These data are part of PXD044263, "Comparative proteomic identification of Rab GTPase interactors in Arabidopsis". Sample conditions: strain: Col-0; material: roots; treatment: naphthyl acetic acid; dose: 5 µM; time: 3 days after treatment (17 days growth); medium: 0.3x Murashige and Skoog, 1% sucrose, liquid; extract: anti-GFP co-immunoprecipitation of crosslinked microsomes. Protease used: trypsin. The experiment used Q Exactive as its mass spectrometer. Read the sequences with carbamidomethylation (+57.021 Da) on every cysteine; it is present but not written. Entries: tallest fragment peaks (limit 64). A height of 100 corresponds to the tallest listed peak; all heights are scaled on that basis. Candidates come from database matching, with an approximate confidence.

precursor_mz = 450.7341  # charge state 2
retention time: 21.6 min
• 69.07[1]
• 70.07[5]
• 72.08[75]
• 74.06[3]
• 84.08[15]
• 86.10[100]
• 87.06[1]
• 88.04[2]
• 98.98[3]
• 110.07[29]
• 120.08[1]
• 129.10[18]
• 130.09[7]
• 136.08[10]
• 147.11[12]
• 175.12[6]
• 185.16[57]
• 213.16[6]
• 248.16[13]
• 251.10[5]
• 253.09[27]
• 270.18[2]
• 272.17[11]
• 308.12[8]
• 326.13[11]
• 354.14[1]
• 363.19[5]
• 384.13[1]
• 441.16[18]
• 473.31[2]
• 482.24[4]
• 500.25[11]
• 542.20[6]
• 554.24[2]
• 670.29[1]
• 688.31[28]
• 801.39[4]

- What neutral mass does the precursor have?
  In daltons, 899.454, from (m/z − 1.00728) × 2.

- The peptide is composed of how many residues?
  Length: 8 residues.

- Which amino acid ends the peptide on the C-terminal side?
  It is lysine (K).

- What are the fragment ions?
  147.11 = y1, 248.16 = y2, 363.19 = y3, 500.25 = y4, 688.31 = y6, 801.39 = y7, 213.16 = b2, 270.18 = b3, 129.10 = y1-H2O, 130.09 = y1-NH3, 482.24 = y4-H2O, 670.29 = y6-H2O, 185.16 = a2, 253.09 = int. HD, 326.13 = int. GMH, 354.14 = int. HDT, 441.16 = int. GMHD, 72.08 = imm(V), 74.06 = imm(T), 84.08 = imm(K-NH3), 86.10 = imm(L/I), 88.04 = imm(D), 110.07 = imm(H)

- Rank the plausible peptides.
  VIGMHDTK (almost certain, 99%)

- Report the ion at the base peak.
  For m/z 86.10, the assignment is imm(L/I): the immonium ion of leucine or isoleucine.

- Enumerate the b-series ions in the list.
  b2 and b3.